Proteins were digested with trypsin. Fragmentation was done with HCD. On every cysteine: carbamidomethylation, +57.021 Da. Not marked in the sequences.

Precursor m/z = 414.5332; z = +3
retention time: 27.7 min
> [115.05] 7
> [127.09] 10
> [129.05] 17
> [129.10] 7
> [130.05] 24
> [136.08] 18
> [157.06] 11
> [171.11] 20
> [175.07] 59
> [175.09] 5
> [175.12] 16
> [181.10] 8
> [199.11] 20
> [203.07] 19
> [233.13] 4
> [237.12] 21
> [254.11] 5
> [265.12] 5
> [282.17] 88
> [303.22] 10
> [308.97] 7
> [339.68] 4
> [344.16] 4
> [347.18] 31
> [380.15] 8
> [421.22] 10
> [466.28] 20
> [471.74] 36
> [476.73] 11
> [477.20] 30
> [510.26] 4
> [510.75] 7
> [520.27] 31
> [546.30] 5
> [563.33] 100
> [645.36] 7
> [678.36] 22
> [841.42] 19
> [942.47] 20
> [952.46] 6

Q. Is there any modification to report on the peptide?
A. Negative.

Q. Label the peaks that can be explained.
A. 175.12 y1; 303.22 y2; 466.28 y3; 563.33 y4; 282.17 y4²⁺; 678.36 y5; 339.68 y5²⁺; 841.42 y6; 421.22 y6²⁺; 942.47 y7; 471.74 y7²⁺; 520.27 y8²⁺; 347.18 y8³⁺; 203.07 b2; 546.30 y4-NH3; 175.07 a2; 171.11 int(PT-CO); 181.10 int(PT-H2O); 199.11 int(PT); 237.12 int(TY-CO); 265.12 int(TY); 380.15 int(TYD); 477.20 int(PTYD); 136.08 imm(Y)

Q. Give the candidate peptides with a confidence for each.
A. DSPTYDPYKR
Match probability: 99%